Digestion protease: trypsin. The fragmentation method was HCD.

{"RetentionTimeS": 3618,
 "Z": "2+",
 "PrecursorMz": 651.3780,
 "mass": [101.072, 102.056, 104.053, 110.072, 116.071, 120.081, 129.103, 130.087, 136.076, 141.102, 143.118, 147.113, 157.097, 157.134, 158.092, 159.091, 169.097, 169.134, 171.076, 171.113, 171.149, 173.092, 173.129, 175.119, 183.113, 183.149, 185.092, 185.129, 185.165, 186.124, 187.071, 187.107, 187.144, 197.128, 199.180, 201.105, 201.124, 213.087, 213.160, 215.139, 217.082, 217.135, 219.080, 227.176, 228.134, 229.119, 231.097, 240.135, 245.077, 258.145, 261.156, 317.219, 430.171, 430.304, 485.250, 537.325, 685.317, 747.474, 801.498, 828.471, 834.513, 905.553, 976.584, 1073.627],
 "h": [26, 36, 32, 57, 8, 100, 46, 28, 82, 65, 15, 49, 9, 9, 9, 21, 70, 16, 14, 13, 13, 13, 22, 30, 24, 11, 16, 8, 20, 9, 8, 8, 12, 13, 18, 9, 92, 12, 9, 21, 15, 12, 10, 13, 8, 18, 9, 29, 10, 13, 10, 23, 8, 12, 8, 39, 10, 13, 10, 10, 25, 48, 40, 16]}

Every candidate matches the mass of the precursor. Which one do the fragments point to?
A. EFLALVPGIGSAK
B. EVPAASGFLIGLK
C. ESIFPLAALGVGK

B fits best. Matching b and y ions: 1 for A, 10 for B and 2 for C.

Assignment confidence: 0.99
Marked peaks:
102.056 → a1+
120.081 → imm(F)
129.103 → y1-H2O+
130.087 → y1-NH3+
147.113 → y1+
201.124 → a2+
229.119 → b2+
240.135 → int PAA
317.219 → y3+
430.304 → y4+
537.325 → y11++
747.474 → y7+
834.513 → y8+
905.553 → y9+
976.584 → y10+
1073.627 → y11+